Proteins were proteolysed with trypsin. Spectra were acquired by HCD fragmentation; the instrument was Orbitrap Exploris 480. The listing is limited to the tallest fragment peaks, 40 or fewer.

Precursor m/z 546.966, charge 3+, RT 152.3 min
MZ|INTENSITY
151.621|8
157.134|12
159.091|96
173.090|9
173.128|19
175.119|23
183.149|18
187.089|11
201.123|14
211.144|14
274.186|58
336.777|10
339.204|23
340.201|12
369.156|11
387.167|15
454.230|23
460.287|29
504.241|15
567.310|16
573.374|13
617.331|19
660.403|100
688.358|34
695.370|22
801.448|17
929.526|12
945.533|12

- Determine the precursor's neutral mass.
  By the relation M = (m/z − 1.00728) × 3, M is 1637.876 Da.

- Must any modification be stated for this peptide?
  No reportable modification.

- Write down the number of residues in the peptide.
  Its length is 14 residues.

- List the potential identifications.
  {"EAWLPLQLALDDVR": 0.99}

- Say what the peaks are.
  159.091 [W immonium] | 274.186 [y2] | 688.358 [y6] | 175.119 [y1] | 339.204 [int(PLQ)] | 617.331 [y5] | 183.149 [int(LP-CO)] | 801.448 [y7] | 504.241 [y4] | 387.167 [b3] | 211.144 [int(LP)] | 369.156 [b3-H2O] | 173.090 [a2]
Probable co-eluting peptide: NPELLQWVSLATLR, charge 3, m/z 547.31; its peaks: 454.230 [b4] | 460.287 [y4] | 567.310 [b5] | 573.374 [y5] | 660.403 [y6] | 695.370 [b6]